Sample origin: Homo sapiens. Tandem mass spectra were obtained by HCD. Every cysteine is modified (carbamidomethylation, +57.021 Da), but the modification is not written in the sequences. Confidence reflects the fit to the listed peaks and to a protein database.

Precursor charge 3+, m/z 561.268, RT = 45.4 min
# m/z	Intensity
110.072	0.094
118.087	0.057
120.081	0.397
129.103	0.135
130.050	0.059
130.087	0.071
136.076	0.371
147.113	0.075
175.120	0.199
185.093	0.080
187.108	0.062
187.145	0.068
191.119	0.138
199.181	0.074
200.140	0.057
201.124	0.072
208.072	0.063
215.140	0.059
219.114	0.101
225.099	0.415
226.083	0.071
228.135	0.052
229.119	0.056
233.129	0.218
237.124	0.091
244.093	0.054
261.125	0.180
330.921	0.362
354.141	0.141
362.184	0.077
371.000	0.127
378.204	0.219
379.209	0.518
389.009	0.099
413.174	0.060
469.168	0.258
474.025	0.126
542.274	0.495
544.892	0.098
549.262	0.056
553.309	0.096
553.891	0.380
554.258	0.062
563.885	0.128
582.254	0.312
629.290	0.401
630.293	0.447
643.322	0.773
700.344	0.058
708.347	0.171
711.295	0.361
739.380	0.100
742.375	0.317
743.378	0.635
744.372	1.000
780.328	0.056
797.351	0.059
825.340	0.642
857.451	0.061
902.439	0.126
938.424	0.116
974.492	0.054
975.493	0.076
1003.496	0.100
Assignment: SHEDLENLTTYGFR, very strong
Formula: C73H108N20O26 | Monoisotopic mass: 1680.7744 Da | Matched intensity: 55% | Bond coverage: 11 of 13 | Species: Homo sapiens
Matched peaks: y_1 (175.120); y_3 (379.209); y_4 (542.274); y_5 (643.322); y_6 (744.372); y_7 (857.451); b_2 (225.099); b_3 (354.141); b_4 (469.168); b_5 (582.254); b_6 (711.295); b_7 (825.340); b_7++ (413.174); b_8 (938.424); y_3-NH3 (362.184); b_4-H2O++ (226.083); a_5 (554.258); int LT-CO (187.145); int NL-CO (200.140); int DL-CO (201.124); int LT (215.140); int NL (228.135); int DL (229.119); int EN (244.093); H immonium (110.072); F immonium (120.081); Y immonium (136.076)